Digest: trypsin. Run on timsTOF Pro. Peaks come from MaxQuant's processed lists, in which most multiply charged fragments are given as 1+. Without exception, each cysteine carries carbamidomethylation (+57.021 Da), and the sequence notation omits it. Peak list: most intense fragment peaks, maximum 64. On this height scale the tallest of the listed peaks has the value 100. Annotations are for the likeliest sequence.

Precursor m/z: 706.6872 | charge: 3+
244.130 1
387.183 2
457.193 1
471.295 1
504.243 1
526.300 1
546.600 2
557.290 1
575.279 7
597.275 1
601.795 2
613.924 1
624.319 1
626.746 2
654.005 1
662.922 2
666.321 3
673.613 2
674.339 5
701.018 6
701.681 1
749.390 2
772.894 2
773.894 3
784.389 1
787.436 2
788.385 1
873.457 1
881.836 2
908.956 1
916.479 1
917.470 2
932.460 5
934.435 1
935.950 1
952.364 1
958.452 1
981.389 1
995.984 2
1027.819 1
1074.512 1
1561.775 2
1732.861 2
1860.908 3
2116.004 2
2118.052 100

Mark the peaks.
387.183 = b3, 504.243 = y4, 557.290 = b5, 575.279 = y5, 601.795 = b11²⁺, 666.321 = b12²⁺, 674.339 = y6, 701.018 = prec-NH3³⁺, 787.436 = y7, 916.479 = y8, 1074.512 = b10, 1561.775 = y14, 1860.908 = y17, 2118.052 = prec

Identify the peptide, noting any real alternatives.
KEEGIIDSSDKEIVAEAER (near certain)

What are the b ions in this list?
b3, b5, b10, b11 and b12.